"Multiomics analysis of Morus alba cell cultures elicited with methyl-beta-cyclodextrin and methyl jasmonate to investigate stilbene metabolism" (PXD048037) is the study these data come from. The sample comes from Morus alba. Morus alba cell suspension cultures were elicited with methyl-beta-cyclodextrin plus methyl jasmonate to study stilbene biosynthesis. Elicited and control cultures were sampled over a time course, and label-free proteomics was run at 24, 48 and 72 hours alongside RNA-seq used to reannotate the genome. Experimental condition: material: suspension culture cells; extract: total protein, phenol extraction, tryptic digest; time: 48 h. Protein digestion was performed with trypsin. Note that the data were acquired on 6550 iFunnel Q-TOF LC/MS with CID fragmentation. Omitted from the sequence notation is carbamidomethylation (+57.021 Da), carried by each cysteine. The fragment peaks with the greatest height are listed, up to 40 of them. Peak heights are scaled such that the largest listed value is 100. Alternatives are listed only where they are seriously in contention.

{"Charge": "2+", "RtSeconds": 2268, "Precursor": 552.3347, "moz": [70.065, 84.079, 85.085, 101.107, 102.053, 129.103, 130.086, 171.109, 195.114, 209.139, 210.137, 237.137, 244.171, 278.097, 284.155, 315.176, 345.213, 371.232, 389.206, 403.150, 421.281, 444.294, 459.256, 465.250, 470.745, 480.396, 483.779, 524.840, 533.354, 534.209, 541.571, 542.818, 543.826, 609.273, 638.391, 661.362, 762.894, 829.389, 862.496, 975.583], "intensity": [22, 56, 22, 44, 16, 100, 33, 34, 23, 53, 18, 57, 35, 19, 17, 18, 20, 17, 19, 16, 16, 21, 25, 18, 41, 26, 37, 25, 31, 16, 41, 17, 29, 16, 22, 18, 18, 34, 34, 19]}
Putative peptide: KLETLLSTAK, probability 0.90
Mods: none | Chemical formula: C49H90N12O16 | Intensity explained: 26% | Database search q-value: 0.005 | Observed mass: 1102.655 Da | Order taken from the database: T4-K10
Peak assignments: 101.107 (a1); 129.103 (y1-H2O); 130.086 (y1-NH3); 371.232 (b3); 389.206 (y4-NH3); 543.826 (precursor-NH3 2+); 862.496 (y8); 975.583 (y9)